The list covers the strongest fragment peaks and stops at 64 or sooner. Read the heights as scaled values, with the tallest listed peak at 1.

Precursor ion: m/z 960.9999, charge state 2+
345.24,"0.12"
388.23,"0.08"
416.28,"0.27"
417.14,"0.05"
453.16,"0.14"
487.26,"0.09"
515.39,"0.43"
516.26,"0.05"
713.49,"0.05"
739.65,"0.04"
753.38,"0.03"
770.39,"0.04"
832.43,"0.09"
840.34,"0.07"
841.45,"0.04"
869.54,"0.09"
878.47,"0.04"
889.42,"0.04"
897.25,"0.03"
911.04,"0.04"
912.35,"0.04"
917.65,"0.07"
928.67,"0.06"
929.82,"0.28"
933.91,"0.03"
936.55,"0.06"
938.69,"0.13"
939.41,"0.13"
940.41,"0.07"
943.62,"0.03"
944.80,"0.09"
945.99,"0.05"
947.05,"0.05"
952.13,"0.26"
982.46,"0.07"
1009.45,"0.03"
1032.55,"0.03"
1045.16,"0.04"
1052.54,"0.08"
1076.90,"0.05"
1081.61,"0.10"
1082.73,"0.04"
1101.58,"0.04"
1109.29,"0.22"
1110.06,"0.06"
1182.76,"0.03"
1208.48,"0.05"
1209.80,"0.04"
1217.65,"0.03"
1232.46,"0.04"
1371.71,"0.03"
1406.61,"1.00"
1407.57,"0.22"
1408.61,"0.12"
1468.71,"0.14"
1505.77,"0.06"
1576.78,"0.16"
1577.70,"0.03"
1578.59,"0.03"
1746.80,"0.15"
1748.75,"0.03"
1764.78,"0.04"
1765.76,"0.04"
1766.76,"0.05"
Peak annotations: 1406.61 is y13 | 515.39 is b3 | 416.28 is b2 | 952.13 is precursor-H2O^2 | 1407.57 is y13 isotope | 1576.78 is y15 | 1746.80 is b15 | 1468.71 is b13 | 453.16 is y3 | 939.41 is y8 | 345.24 is b1 | 1081.61 is b9 | 869.54 is b7 | 487.26 is a3 | 388.23 is a2 | 1052.54 is y9 | 982.46 is b8 | 840.34 is y7 | 940.41 is y8 isotope | 1505.77 is y14 | 1208.48 is y11 | 713.49 is b5 | 417.14 is b2 isotope | 516.26 is b3 isotope | 1082.73 is b9 isotope | 770.39 is b6 | 1182.76 is b10 | 1577.70 is y15 isotope
Best match: [TMT6plex]-DAVPTGVLVTNGDYDR - confident
Molecular formula: C80[13C]4H134N21[15N]O29
Mass error: +3.2 ppm
Explained intensity: 65%
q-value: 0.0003
Species: Mus musculus
Neutral mass: 1919.985 Da

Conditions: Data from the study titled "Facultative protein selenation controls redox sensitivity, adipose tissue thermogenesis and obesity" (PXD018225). The material is from Mus musculus. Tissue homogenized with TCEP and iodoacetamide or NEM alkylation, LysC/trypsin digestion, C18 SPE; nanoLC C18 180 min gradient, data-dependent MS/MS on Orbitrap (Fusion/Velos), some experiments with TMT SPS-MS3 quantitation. Enzymatic digestion was performed using trypsin. Spectra were acquired by CID fragmentation; the instrument was LTQ Orbitrap Velos. Expect fragment mass errors of up to 0.5 m/z.